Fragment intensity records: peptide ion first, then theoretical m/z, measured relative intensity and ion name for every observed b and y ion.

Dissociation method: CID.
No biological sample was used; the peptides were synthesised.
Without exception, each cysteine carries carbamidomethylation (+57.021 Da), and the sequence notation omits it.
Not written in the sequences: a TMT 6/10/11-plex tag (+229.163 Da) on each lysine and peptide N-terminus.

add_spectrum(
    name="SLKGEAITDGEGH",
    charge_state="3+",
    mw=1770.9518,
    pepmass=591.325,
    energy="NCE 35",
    peak_mz=[213.098,342.141,364.664,394.276,399.162,400.183,422.786,430.286,487.308,514.189,522.826,579.368,615.237,629.892,671.844,687.406,715.916,728.321,780.438,787.544,799.358,808.948],
    RelativeIntensity=[80,10,20,20,110,30,20,20,80,50,110,290,30,90,30,839,190,20,639,20,30,999],
    label=["y2","y3","y7++","b3++","y4","y8++","b4++","b2","b5++","y5","b6++","b7++","y6","b8++","y11++","b9++","b10++","y7","b11++","b3","y8","b12++"]
)

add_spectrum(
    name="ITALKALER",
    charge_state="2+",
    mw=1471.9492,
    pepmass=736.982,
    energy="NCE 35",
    peak_mz=[304.162,343.254,417.246,423.274,444.302,479.816,488.283,493.344,515.339,528.863,565.858,585.405,628.423,649.926,845.541,958.625,985.681,1029.662,1056.718,1130.709,1169.802,1298.845],
    RelativeIntensity=[30,370,40,20,190,30,160,140,330,250,160,240,170,959,230,210,210,280,100,999,130,809],
    label=["y2","b1","y3","y5++","b2","y6++","y4","b5++","b3","b6++","y8++","b7++","b4","b8++","y5","y6","b5","y7","b6","y8","b7","b8"]
)

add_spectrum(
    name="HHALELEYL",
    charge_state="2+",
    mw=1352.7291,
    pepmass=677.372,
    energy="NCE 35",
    peak_mz=[295.165,344.708,367.229,409.230,424.208,465.772,494.261,504.288,530.293,537.292,575.325,611.825,666.334,688.409,817.452,930.536,987.515,1059.578],
    RelativeIntensity=[40,30,20,140,10,160,10,30,999,20,60,579,20,50,80,80,10,80],
    label=["y2","b4++","b1","b5++","y3","b6++","y8++","b2","b7++","y4","b3","b8++","y5","b4","b5","b6","y8","b7"]
)

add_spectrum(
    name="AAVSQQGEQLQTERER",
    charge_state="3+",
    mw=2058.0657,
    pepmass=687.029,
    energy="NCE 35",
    peak_mz=[230.635,301.207,304.162,345.680,372.244,409.709,460.263,466.251,471.313,530.281,558.345,589.305,594.802,623.313,751.371,794.887,814.462,818.411,844.422,871.484,878.463,879.940,931.496,942.984,1000.526,1059.554,1128.585,1241.669,1245.618,1369.727,1599.818],
    RelativeIntensity=[326,184,92,31,377,51,82,71,673,805,306,20,51,102,31,296,285,41,336,245,224,703,61,999,591,31,143,51,20,20,102],
    label=["y3++","b1","y2","y5++","b2","y6++","y3","y7++","b3","y8++","b4","y4","y9++","y10++","y12++","y13++","b6","y6","y14++","b7","b14++","y15++","y7","b15++","b8","y8","b9","b10","y10","b11","b13"]
)

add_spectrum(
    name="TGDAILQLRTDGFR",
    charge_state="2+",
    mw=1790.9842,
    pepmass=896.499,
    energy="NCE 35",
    peak_mz=[331.218,379.209,388.239,494.236,503.266,574.303,595.283,645.370,649.885,687.387,702.883,707.399,731.394,751.385,800.472,809.444,864.469,928.530,992.527,1041.614,1105.611,1197.715,1218.695,1289.732,1298.763,1413.790,1617.880],
    RelativeIntensity=[10,729,20,20,689,50,50,689,10,60,10,210,40,10,80,180,380,60,20,30,10,30,20,320,30,999,100],
    label=["b1","y3","b2","y4","b3","b4","y5","y11++","b10++","b5","y12++","b11++","y13++","y6","b6","b13++","y7","b7","y8","b8","y9","b9","y10","y11","b10","b11","b13"]
)